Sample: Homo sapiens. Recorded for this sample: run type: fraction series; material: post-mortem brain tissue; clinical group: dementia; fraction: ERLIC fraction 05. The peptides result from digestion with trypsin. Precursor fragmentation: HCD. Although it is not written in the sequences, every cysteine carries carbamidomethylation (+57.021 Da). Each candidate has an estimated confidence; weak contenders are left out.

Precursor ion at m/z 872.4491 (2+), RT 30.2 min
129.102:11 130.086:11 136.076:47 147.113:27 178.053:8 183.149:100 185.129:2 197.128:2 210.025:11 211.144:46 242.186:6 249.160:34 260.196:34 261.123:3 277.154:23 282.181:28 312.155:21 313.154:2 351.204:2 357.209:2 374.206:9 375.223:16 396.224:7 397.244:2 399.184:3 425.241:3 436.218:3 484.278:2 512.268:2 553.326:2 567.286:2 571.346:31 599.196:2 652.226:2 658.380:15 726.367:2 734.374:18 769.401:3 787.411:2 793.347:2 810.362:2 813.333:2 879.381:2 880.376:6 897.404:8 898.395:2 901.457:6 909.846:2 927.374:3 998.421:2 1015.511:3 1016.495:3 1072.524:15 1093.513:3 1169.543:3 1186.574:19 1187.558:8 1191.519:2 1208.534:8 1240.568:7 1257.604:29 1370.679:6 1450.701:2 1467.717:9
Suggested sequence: LYPIANGNNQ(deam)SPVDIK (75%); else LYPIANGNN(deam)QSPVDIK (20%)
Same sequence; the site is what is uncertain.
Taxon: Homo sapiens
Marked peaks (top candidate):
- 129.102: y1-H2O
- 130.086: y1-NH3
- 136.076: Imm-Y
- 147.113: y1
- 183.149: PI-CO internal
- 185.129: IA internal
- 197.128: PV internal
- 211.144: PI internal
- 242.186: y2-H2O
- 249.160: a2
- 260.196: y2
- 261.123: YP internal
- 277.154: b2
- 282.181: PIA internal
- 312.155: PVD internal
- 357.209: y3-H2O
- 374.206: b3
- 375.223: y3
- 396.224: PIAN internal
- 399.184: SPVD internal
- 425.241: PVDI internal
- 553.326: y5-H2O
- 567.286: PIANGN internal
- 571.346: y5
- 658.380: y6
- 734.374: y14^2
- 769.401: y7-H2O
- 787.411: y7
- 901.457: y8
- 1015.511: y9
- 1072.524: y10
- 1169.543: y11-NH3
- 1186.574: y11
- 1240.568: y12-NH3
- 1257.604: y12
- 1370.679: y13
- 1450.701: y14-NH3
- 1467.717: y14